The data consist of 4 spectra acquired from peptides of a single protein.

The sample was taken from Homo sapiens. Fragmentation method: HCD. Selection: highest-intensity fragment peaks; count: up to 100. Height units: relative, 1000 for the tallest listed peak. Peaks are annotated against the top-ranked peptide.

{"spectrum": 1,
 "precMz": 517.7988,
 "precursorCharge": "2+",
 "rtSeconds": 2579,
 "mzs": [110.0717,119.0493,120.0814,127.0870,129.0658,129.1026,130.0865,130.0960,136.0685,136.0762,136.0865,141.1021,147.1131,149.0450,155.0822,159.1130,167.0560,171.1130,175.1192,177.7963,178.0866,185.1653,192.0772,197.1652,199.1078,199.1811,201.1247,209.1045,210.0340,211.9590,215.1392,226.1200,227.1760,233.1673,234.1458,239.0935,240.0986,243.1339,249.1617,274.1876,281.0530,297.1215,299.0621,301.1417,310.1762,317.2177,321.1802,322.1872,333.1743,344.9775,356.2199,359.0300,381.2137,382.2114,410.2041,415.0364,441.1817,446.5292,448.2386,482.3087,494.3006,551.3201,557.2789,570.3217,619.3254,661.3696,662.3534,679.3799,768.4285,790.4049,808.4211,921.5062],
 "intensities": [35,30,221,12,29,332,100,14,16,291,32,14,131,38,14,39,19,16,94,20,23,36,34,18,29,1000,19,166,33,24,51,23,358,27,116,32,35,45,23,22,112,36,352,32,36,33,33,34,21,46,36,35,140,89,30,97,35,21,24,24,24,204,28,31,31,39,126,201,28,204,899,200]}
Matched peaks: y1 +K (147.1131); y2 +S (234.1458); y3 +F (381.2137); y4 +L (494.3006); y5 +G (551.3201); y6 +Q (679.3799); y7 +E (808.4211); y8 +L (921.5062); b2 +IL (227.1760); b3 +E (356.2199); y1-H2O (129.1026); y1-NH3 (130.0865); y6-H2O (661.3696); y6-NH3 (662.3534); y7-H2O (790.4049); a2 (199.1811); int GL (171.1130); int LE-CO (215.1392); int LE (243.1339); immonium F (120.0814)
Proposed sequence: ILEQGLFSK
Match probability: 99%

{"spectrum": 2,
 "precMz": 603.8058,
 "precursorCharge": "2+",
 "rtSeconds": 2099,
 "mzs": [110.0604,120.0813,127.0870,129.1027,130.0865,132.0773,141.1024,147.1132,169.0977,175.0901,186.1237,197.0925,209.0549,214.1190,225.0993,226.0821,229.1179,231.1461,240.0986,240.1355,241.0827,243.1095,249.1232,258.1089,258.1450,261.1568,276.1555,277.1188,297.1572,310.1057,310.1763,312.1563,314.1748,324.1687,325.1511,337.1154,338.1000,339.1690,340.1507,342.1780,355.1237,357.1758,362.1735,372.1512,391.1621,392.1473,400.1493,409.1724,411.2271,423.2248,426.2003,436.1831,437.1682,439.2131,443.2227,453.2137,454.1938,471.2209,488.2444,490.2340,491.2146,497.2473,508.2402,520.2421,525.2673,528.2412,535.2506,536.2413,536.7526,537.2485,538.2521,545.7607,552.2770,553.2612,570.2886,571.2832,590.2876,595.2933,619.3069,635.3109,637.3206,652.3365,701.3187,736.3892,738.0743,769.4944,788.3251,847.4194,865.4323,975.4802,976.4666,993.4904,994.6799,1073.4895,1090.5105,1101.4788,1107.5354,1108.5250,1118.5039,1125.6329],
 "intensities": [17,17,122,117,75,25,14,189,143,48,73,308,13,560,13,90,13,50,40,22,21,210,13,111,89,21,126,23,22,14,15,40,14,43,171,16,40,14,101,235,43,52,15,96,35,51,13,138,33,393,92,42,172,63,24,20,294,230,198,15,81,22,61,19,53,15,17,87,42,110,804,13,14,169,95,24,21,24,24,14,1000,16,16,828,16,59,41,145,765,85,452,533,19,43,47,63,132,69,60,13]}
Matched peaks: y1 +K (147.1132); y2 +E (276.1555); y3 +F (423.2248); y4 +D (538.2521); y5 +V (637.3206); y6 +V (736.3892); y7 +E (865.4323); y8 +Q (993.4904); y8 2+ (497.2473); y9 +N (1107.5354); b2 +VN (214.1190); b3 +Q (342.1780); b4 +E (471.2209); b5 +V (570.2886); y1-H2O (129.1027); y1-NH3 (130.0865); y2-H2O (258.1450); y4-H2O (520.2421); y5-H2O (619.3069); y7-H2O (847.4194); y8-H2O (975.4802); y8-NH3 (976.4666); y8-H2O 2+ (488.2444); y9-NH3 (1090.5105); y9-NH3 2+ (545.7607); b2-NH3 (197.0925); b3-H2O (324.1687); b3-NH3 (325.1511); b4-H2O (453.2137); b4-NH3 (454.1938); b5-H2O (552.2770); b5-NH3 (553.2612); b6-NH3 (652.3365); a2 (186.1237); a4 (443.2227); p-NH3 2+ (595.2933); int EV (229.1179); int QE-H2O (240.0986); int NQ (243.1095); int FE-CO (249.1232); int QE (258.1089); int FE (277.1188); int QEV-H2O (339.1690); int QEV (357.1758); int VDF (362.1735); int NQE (372.1512); int DFE (392.1473); int VDFE (491.2146); immonium F (120.0813)
Proposed sequence: VNQEVVDFEK
Match probability: 99%

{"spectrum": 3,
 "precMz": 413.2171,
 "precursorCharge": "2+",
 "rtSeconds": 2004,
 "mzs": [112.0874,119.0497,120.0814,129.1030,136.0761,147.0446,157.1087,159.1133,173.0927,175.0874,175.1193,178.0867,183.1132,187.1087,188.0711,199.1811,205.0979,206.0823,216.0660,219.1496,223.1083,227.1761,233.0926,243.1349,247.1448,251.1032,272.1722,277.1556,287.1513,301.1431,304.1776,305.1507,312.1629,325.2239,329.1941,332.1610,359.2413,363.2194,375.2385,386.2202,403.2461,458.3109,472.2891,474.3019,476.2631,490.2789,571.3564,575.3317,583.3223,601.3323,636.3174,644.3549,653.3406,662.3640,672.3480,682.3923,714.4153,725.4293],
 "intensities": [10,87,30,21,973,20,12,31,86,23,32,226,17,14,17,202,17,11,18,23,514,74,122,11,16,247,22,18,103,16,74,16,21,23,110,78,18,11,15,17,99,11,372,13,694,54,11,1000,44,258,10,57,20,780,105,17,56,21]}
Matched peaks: y2 +PG (173.0927); y3 +R (329.1941); y4 +F (476.2631); y5 +V (575.3317); y6 +S (662.3640); b2 +YS (251.1032); b5 +VFR (653.3406); y6-H2O (644.3549); b2-H2O (233.0926); b3-H2O (332.1610); b5-NH3 (636.3174); a2 (223.1083); int SV-CO (159.1133); int SV (187.1087); int VF-CO (219.1496); int VF (247.1448); int FR (304.1776); int VFR (403.2461); int SVFR (490.2789); immonium R-NH3 (112.0874); immonium F (120.0814); immonium Y (136.0761)
Proposed sequence: YSVFRPG
Match probability: 99%

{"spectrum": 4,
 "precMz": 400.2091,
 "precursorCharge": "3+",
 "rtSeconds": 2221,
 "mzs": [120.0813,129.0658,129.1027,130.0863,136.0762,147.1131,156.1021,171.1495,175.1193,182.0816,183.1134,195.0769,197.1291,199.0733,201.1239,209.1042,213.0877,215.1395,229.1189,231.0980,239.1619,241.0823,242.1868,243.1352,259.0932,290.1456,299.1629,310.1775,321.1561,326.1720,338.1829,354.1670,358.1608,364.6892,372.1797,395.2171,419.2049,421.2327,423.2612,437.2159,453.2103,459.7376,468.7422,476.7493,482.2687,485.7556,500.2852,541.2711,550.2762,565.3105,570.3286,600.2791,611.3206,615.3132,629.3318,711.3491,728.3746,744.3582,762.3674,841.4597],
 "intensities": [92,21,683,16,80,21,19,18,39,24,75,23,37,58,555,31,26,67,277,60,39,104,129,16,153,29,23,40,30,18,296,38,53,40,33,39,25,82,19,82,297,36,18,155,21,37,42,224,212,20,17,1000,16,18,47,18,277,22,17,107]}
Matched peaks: y1 +Y (182.0816); y2 +R (338.1829); y3 +D (453.2103); y4 +F (600.2791); y5 +K (728.3746); y5 2+ (364.6892); y6 +L (841.4597); y6 2+ (421.2327); y7 2+ +E (485.7556); y8 2+ +E (550.2762); b2 +VE (229.1189); b3 +E (358.1608); y2-NH3 (321.1561); y5-NH3 (711.3491); y7-H2O 2+ (476.7493); y8-H2O 2+ (541.2711); a2 (201.1239); int EL-CO (215.1395); int EE-CO (231.0980); int EE-H2O (241.0823); int LK (242.1868); int EL (243.1352); int EE (259.0932); int EEL-H2O (354.1670); int EEL (372.1797); int FDR (419.2049); immonium F (120.0813); immonium Y (136.0762)
Proposed sequence: VEELKFDRY
Match probability: 99%

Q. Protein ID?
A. Protein HTATIP2 (HTATIP2, Q9BUP3).

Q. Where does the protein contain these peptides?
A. ILEQGLFSK (38-46), VNQEVVDFEK (65-74), VEELKFDRY (154-162), YSVFRPG (162-168).

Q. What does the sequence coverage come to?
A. 34 of 242 amino acid residues (14%).